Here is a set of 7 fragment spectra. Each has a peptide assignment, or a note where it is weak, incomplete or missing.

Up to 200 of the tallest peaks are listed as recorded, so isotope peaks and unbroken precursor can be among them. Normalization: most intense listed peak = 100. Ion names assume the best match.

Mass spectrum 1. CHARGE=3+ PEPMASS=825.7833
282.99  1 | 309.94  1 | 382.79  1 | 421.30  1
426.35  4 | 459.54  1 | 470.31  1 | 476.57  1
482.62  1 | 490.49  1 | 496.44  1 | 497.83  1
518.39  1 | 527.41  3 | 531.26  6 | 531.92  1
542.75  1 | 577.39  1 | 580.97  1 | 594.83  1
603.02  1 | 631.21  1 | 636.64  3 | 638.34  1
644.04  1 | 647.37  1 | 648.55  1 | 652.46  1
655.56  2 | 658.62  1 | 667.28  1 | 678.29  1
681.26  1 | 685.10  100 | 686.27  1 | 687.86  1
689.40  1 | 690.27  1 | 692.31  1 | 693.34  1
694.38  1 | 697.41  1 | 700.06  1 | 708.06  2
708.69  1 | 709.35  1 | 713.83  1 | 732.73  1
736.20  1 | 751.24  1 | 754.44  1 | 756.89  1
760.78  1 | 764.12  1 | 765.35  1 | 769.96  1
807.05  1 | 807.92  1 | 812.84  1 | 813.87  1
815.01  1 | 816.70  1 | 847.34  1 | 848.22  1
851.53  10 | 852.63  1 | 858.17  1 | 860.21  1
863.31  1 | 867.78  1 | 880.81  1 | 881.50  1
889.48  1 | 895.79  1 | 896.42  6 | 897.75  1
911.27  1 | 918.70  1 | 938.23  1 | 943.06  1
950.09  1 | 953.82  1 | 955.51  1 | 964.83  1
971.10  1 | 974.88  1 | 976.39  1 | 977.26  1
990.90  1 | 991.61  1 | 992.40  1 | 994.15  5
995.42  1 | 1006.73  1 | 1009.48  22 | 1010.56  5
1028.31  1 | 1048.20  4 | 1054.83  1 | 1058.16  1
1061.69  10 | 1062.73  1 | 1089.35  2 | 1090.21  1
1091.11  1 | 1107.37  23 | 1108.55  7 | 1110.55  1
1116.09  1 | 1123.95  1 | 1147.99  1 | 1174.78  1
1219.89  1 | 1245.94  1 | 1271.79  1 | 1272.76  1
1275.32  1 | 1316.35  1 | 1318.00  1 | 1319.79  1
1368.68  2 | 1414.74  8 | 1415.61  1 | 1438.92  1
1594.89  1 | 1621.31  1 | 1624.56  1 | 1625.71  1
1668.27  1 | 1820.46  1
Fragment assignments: 527.41: y5 | 851.53: y8 +PVQ | 426.35: y8++ | 1061.69: y10 +PL | 531.26: y10++ | 636.64: y12++ +PL | 1368.68: y13 +P | 685.10: y13++ | 1048.20: y21++ | 1414.74: b15 | 896.42: b11-H3PO4 | 1009.48: b12-H3PO4 | 1089.35: b12-H2O | 852.63: y8 M+1 | 1010.56: b12-H3PO4 M+1 | 1062.73: y10 M+1 | 1090.21: b12-H2O M+1 | 1415.61: b15 M+1
Top hit: AAS[Phospho]AGGGETVLLPPLPLPVQPLAAR (toss-up, 55%); else AASAGGGET[Phospho]VLLPPLPLPVQPLAAR (long shot, 35%)
Same sequence; the site is what is uncertain.

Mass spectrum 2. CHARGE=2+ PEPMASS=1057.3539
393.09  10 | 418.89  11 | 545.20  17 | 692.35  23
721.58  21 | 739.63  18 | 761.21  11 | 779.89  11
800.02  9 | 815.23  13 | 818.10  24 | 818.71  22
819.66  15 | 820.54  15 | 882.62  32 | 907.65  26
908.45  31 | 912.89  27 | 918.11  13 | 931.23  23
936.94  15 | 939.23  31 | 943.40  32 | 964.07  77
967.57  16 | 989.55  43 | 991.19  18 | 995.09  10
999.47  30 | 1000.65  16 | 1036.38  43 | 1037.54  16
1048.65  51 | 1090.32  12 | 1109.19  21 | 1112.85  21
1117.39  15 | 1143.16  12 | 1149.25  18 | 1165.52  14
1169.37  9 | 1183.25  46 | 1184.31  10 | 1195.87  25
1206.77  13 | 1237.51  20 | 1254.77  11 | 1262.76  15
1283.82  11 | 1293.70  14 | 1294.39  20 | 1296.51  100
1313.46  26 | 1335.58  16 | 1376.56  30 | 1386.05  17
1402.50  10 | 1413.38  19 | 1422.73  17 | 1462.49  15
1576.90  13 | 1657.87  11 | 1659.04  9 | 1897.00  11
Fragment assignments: 818.10: y7 | 931.23: y8 +L | 1149.25: y10 +AF | 1335.58: y12 +EG | 1422.73: y13 +S | 692.35: b7 | 908.45: b9 +SE | 1036.38: b11 +GA | 1183.25: b12 +F | 1296.51: b13 +L | 1237.51: y12-H3PO4 | 545.20: b6-H2O | 761.21: b8-H2O | 1165.52: b12-H2O | 1048.65: precursor-H2O++ | 1037.54: b11 M+1 | 1184.31: b12 M+1
Top hit: M[Oxidation]GGDGEESEGAFLS[Phospho]DSDDEA (toss-up, 50%); else M[Oxidation]GGDGEESEGAFLSDS[Phospho]DDEA (toss-up, 40%)
Same sequence; the site is what is uncertain.

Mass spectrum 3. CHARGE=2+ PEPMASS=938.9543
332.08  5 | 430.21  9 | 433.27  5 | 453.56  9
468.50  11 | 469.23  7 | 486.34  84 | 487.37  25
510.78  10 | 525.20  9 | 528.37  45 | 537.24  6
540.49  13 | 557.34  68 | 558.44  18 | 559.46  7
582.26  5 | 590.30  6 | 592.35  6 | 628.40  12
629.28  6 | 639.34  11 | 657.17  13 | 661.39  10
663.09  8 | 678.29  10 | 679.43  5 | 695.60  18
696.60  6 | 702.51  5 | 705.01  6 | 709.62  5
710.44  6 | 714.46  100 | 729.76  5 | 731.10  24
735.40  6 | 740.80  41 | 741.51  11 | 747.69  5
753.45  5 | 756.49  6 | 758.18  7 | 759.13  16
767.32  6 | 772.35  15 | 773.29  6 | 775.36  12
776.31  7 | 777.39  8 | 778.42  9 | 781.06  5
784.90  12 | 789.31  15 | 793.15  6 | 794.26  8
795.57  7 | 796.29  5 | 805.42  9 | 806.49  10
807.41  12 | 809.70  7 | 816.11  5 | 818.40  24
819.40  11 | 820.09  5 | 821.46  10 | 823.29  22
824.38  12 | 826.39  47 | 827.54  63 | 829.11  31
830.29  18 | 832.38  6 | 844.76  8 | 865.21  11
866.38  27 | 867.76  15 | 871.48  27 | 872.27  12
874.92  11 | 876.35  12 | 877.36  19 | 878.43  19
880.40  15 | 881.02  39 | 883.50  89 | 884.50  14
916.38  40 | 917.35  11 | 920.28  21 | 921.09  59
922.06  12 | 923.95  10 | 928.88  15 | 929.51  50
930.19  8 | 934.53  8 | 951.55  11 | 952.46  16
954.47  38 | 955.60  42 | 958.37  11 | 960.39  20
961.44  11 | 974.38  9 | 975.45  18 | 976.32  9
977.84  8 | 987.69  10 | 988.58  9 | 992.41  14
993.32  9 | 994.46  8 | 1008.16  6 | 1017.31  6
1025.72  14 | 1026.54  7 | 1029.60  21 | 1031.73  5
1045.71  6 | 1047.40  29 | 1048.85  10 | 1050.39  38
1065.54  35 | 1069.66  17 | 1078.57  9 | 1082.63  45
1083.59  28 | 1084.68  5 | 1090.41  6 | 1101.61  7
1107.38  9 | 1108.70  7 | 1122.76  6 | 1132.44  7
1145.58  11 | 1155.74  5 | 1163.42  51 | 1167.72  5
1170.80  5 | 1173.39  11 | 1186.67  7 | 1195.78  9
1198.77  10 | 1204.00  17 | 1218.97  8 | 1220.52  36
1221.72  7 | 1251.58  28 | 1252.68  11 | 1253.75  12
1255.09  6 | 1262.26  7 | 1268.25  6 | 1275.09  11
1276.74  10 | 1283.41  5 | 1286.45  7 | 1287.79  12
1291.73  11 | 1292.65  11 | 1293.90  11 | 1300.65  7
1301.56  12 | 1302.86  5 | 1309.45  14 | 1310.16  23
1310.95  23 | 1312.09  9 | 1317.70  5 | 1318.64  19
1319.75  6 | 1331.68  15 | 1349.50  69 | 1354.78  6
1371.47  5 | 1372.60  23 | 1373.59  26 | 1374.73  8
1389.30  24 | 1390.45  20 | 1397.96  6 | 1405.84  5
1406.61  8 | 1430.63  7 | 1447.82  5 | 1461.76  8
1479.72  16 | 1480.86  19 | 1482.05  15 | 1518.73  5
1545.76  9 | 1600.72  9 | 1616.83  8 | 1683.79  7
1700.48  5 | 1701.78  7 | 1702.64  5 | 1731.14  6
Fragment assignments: 332.08: y4 | 528.37: y6 +PV | 657.17: y7 +E | 714.46: y8 +G | 827.54: y9 +L | 1069.66: y11 +EL | 1198.77: y12 +E | 874.92: y16++ | 1050.39: b9 | 1163.42: b10 +L | 1220.52: b11 +G | 1349.50: b12 +E | 1545.76: b14 +PV | 1616.83: b15 +A | 639.34: y7-H2O | 661.39: b6-H2O | 710.44: b7-H3PO4 | 920.28: b8-NH3 | 952.46: b9-H3PO4 | 1065.54: b10-H3PO4 | 1145.58: b10-H2O | 1251.58: b12-H3PO4 | 1447.82: b14-H3PO4 | 1518.73: b15-H3PO4 | 929.51: precursor-H2O++ | 1221.72: b11 M+1 | 1252.68: b12-H3PO4 M+1
Top hit: GAQLT[Phospho]QEELLGEPVAGGK (very likely, 90%)
Modified residues: phosphorylation on T5
Precursor mass error: -2.1 ppm
Intensity explained: 23%

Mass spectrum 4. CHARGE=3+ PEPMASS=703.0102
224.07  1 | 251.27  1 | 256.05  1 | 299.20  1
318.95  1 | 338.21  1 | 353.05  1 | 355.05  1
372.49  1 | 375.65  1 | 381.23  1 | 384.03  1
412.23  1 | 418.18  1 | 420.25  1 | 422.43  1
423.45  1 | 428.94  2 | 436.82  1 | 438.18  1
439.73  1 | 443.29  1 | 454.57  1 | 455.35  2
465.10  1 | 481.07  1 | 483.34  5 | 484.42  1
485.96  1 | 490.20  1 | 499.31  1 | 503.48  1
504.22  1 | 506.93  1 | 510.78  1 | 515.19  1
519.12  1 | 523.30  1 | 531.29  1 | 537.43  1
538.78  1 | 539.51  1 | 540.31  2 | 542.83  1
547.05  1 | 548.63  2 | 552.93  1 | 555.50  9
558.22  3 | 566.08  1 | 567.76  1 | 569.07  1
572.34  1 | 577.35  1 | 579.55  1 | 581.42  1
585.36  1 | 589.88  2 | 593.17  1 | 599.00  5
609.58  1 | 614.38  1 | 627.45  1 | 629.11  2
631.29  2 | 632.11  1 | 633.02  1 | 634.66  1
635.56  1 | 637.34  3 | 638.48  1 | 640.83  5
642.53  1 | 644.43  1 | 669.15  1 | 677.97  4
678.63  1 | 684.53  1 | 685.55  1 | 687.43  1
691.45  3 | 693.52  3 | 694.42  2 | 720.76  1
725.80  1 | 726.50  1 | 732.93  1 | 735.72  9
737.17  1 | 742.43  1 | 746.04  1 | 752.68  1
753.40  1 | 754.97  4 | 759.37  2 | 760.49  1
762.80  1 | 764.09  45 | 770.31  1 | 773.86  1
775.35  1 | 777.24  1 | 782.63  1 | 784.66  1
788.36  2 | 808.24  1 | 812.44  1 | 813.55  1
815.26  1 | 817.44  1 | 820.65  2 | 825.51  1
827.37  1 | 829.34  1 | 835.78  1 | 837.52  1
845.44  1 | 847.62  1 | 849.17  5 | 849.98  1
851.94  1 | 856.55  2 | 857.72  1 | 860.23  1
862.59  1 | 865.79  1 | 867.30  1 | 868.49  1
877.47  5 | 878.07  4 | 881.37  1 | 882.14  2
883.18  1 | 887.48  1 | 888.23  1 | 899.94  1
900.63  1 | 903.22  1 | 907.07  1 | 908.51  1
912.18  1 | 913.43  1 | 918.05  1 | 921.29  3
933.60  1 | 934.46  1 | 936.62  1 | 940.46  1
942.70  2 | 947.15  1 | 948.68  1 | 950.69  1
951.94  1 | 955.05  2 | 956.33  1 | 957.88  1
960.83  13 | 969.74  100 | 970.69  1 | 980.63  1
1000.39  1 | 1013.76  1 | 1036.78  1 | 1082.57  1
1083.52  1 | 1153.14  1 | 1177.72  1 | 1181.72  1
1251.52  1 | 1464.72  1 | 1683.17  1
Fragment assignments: 555.50: y10++ | 599.00: y11++ +S | 677.97: y13++ +GT | 735.72: y14++ +D | 764.09: y15++ +G | 820.65: y16++ +I | 849.17: y17++ +G | 877.47: y18++ +G | 960.83: y19++ +S[Phospho] | 548.63: b12++ | 589.88: y11-H2O++ | 754.97: y15-H2O++ | 637.34: y20-H3PO4+++ | 483.34: b6-H3PO4 | 484.42: b6-H3PO4 M+1
Top hit: VSS[Phospho]GGIGDGTSPRPPTVTSVR (very likely, 90%); else VS[Phospho]SGGIGDGTSPRPPTVTSVR (long shot, 5%)
Same sequence; the site is what is uncertain.
Modified residues: phosphorylation on S3
Precursor mass error: -0.9 ppm
Intensity explained: 33%

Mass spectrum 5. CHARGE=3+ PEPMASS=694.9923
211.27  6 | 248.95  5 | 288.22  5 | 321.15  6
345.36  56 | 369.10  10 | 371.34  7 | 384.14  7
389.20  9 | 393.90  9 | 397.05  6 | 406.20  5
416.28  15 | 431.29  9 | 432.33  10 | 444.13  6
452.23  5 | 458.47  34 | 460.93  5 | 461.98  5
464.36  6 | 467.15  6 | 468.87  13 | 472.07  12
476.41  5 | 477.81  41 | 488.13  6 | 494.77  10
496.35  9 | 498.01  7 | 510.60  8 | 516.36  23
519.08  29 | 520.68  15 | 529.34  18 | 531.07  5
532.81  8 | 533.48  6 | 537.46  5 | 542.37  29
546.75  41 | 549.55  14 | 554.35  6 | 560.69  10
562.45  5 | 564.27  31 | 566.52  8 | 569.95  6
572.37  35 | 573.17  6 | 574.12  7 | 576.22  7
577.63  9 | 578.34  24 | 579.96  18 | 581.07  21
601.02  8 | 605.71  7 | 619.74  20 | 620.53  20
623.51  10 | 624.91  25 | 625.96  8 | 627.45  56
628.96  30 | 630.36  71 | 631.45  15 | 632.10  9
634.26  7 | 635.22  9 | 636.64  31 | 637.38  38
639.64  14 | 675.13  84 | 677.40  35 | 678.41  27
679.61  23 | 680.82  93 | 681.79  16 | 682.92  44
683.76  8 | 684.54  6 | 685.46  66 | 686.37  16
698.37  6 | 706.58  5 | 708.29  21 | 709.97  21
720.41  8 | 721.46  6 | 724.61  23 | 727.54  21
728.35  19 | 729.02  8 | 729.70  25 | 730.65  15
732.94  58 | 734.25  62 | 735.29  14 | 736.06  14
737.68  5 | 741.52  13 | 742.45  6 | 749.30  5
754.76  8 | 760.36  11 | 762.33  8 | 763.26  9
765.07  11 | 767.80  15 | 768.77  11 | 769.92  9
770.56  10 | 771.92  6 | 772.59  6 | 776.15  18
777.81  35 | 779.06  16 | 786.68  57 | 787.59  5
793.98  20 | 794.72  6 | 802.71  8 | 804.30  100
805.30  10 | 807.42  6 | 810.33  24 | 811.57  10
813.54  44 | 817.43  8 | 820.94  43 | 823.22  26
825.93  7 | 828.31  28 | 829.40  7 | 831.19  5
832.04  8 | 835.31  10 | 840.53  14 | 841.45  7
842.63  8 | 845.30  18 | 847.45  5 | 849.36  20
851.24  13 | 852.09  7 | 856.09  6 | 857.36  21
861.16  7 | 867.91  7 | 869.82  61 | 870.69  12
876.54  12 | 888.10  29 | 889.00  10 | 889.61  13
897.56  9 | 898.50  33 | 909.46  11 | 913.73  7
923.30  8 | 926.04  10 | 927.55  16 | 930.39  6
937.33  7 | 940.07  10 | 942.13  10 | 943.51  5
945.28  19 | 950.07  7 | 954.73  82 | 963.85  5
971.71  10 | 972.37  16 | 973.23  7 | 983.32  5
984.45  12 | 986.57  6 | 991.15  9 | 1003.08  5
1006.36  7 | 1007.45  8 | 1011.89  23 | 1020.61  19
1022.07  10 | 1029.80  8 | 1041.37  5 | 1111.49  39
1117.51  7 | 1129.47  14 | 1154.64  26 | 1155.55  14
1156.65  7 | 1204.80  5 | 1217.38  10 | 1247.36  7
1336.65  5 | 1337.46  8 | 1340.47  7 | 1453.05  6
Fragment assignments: 345.36: y3 +GIR | 458.47: y4 +L | 529.34: y5 +A | 630.36: y6 +T | 729.70: y7 +V | 786.68: y8 +G | 954.73: y10 +PA | 569.95: y12++ +PS | 677.40: y15++ +TGG | 576.22: b5 | 1129.47: b12 | 727.54: b16++ | 777.81: b17++ +T | 813.54: b18++ +A | 869.82: b19++ +L | 898.50: b20++ +G | 847.45: b10-H3PO4 | 516.36: b12-H3PO4++ | 1336.65: b15-H2O | 628.96: b15-H3PO4++ | 729.02: b17-H3PO4++ | 820.94: b19-H3PO4++ | 631.45: y6 M+1 | 730.65: y7 M+1 | 787.59: y8 M+1
Top hit: S[Phospho]LGT[Phospho]GPGTGGPSPAGVTALGIR (long shot, 25%); else S[Phospho]LGTGPGT[Phospho]GGPSPAGVTALGIR (long shot, 20%); else S[Phospho]LGTGPGTGGPS[Phospho]PAGVTALGIR (long shot, 20%); else SLGTGPGT[Phospho]GGPS[Phospho]PAGVTALGIR (long shot, 15%)
Same sequence; the site is what is uncertain.

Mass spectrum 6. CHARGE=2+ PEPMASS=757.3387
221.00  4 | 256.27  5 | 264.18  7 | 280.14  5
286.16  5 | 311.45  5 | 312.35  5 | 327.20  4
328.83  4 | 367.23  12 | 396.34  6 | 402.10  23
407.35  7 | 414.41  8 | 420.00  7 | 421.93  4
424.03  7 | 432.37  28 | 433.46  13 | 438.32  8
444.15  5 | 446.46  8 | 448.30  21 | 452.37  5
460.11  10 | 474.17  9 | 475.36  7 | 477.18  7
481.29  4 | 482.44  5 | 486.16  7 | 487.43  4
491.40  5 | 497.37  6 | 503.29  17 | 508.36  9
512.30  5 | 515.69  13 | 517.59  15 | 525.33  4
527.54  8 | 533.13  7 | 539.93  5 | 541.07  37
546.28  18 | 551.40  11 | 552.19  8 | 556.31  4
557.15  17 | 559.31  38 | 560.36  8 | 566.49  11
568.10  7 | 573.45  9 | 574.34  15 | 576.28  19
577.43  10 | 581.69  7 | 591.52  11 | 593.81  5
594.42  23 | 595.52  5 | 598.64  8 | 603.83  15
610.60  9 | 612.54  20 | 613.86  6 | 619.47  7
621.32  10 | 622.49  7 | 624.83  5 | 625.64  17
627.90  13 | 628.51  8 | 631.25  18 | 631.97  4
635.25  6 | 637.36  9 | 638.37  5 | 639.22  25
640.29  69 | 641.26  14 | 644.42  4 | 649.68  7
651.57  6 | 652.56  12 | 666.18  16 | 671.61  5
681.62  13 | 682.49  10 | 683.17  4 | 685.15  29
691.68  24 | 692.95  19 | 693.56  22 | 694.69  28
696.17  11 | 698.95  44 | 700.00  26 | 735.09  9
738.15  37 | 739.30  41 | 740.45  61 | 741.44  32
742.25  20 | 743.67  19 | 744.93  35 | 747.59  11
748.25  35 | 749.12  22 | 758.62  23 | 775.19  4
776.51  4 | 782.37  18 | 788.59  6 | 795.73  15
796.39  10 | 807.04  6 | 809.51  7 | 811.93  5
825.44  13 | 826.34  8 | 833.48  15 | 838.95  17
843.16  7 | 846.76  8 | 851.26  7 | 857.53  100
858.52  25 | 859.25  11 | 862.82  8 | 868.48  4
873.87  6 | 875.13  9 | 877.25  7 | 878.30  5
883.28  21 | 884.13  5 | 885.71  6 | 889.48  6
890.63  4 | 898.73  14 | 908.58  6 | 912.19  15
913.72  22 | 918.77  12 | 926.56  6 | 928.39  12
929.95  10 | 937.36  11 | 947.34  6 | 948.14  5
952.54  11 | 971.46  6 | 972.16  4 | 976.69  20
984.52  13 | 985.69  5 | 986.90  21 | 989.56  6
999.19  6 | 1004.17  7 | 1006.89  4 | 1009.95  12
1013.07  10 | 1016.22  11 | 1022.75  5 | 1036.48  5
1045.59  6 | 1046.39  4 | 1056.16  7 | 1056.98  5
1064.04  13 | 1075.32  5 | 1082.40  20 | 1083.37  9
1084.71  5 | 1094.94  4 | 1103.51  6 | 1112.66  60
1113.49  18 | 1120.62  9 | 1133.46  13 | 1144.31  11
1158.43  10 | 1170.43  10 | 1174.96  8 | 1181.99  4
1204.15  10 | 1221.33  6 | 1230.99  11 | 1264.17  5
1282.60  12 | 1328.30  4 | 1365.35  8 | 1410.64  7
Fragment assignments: 432.37: y4 | 503.29: y5 +A | 574.34: y6 +A | 857.53: y9 +VPS | 508.36: y11++ +SA | 1112.66: y12 +P | 640.29: y13++ +S[Phospho] | 402.10: b3 +SM[Oxidation]S[Phospho] | 1082.40: b11 | 1282.60: b13 +SL | 644.42: y7-NH3 | 559.31: b6-H3PO4 | 639.22: b6-H2O | 984.52: b11-H3PO4 | 748.25: precursor-H2O++ | 560.36: b6-H3PO4 M+1 | 858.52: y9 M+1 | 985.69: b11-H3PO4 M+1 | 1083.37: b11 M+1 | 1113.49: y12 M+1
Top hit: SM[Oxidation]S[Phospho]PSAVPSAASLGR (very likely, 90%); else S[Phospho]M[Oxidation]SPSAVPSAASLGR (long shot, 5%)
Same sequence; the site is what is uncertain.
Modified residues: oxidation on M2 and phosphorylation on S3
Precursor mass error: -1.0 ppm
Intensity explained: 22%

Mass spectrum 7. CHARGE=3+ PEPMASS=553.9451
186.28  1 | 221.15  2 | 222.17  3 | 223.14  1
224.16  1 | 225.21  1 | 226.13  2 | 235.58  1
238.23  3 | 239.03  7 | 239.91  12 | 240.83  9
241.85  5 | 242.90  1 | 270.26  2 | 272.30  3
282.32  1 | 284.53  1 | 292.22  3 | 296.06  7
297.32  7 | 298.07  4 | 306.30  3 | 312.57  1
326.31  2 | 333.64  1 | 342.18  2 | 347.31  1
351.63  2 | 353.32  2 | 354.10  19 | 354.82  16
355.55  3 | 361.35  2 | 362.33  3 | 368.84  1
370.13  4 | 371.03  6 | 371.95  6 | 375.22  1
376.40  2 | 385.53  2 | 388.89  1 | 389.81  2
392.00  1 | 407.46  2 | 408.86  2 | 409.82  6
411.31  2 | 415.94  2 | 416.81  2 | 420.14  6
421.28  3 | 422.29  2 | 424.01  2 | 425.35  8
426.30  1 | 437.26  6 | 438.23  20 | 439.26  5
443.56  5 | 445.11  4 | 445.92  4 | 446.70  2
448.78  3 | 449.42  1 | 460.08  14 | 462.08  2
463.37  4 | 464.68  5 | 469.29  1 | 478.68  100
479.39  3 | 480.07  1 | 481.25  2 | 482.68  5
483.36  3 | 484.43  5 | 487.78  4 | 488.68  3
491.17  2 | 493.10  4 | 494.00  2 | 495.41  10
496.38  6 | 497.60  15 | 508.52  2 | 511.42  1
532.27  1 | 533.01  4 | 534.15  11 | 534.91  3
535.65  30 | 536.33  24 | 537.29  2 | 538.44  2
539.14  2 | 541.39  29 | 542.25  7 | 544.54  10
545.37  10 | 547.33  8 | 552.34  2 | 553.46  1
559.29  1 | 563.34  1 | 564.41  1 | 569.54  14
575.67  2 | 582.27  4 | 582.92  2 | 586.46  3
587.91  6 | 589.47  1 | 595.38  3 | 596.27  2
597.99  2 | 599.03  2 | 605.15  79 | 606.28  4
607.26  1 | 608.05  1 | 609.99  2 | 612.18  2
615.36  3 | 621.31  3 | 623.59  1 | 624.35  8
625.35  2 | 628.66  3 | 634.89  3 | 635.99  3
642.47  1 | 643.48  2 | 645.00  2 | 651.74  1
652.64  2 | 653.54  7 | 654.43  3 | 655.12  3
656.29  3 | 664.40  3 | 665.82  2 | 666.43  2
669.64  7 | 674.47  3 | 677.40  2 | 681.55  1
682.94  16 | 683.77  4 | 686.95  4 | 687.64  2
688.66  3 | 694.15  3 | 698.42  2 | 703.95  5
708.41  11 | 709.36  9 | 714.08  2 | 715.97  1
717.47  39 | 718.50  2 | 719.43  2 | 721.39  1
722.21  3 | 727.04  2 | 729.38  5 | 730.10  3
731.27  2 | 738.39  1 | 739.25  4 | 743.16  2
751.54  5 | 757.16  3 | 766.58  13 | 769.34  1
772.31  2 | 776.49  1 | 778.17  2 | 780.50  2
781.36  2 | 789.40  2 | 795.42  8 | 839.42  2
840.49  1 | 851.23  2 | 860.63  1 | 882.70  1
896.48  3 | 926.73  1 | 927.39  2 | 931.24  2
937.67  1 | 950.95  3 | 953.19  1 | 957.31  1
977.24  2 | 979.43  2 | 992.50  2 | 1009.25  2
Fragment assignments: 483.36: y4 | 582.27: y5 +V | 896.48: y9 | 534.15: y11++ +VA | 569.54: y12++ +A | 605.15: y13++ +A | 682.94: y15++ +GV | 766.58: y16++ +S[Phospho] | 296.06: b3 +AGS[Phospho] | 717.47: y16-H3PO4++ | 478.68: y16-H3PO4+++ | 354.10: b5-H3PO4 | 708.41: b17-H3PO4++
Top hit: AGS[Phospho]GVAAVAGGLSVAHQK (near certain, 99%)
Modified residues: phosphorylation on S3
Precursor mass error: -0.4 ppm
Intensity explained: 32%

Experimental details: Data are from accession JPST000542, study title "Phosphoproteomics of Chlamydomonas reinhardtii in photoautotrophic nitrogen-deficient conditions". Phosphopeptide-enriched digests of Chlamydomonas cells analysed by LC-MS/MS on an LTQ Orbitrap. Proteolysis was carried out with trypsin. Instrument for these spectra: LTQ Orbitrap. Fragment masses are of low resolution, good to about 0.5 m/z.